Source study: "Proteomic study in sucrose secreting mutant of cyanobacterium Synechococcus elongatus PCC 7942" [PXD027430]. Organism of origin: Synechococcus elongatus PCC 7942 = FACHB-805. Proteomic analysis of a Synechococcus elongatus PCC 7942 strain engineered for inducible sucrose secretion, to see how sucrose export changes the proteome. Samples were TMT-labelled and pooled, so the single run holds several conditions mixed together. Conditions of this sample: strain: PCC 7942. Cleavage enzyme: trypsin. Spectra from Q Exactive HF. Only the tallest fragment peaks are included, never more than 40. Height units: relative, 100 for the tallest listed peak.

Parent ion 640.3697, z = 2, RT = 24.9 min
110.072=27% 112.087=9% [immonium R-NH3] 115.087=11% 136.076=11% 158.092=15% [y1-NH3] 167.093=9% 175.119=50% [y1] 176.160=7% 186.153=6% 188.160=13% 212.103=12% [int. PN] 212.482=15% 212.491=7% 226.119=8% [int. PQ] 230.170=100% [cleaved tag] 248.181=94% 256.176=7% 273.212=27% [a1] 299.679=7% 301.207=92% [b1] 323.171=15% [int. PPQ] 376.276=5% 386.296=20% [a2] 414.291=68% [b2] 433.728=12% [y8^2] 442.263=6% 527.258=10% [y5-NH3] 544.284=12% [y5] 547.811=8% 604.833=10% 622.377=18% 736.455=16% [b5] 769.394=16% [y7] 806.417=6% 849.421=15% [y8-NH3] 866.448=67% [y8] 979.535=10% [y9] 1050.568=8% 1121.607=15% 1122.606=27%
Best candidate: (tmt)-ALPPQPNSAR [0.99]
PTMs: a TMT 6/10/11-plex tag on the N-terminus
Elemental formula: C53[13C]4H95N16[15N]O16
Mass error: +0.1 ppm
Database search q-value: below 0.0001
Source protein: Translation initiation factor IF-3 (infC, Q31S72)
Order taken from the database: P4-Q5, P6-A9